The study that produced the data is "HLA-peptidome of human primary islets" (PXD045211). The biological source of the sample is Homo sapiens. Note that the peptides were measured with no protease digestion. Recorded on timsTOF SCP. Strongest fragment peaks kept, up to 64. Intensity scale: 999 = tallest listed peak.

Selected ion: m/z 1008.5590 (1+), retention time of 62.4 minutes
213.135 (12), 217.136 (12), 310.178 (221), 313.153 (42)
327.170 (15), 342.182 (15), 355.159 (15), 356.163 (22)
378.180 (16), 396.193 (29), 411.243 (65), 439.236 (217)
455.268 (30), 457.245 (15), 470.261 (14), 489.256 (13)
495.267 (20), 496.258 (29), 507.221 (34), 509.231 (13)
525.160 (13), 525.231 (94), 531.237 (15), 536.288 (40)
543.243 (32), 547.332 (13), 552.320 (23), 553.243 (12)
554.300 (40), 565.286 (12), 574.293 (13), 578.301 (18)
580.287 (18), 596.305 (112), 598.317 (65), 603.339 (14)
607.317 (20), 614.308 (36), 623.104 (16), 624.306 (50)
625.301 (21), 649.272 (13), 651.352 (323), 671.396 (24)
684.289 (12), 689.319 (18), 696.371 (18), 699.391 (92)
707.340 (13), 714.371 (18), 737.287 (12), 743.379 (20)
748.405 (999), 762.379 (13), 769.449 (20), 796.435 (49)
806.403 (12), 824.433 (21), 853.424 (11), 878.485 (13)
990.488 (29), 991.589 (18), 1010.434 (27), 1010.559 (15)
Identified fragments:
310.178,y3+ +PPP
457.245,y4+ +F
554.300,y5+ +P
651.352,y6+ +P
748.405,y7+ +P
455.268,b4+
552.320,b5+ +P
699.391,b6+ +F
796.435,b7+ +P
439.236,y4-H2O+
671.396,a6+
342.182,int PPF
536.288,int PPPFP
Assignment: FLPPPFPPP
Estimated probability: 99%
PTMs: none
Elemental formula: C54H73N9O10
Precursor mass error: +3.7 ppm
Share of listed intensity explained: 63%
Cleavages seen: 6 of 8
Residues whose order the peaks leave open: F1-L2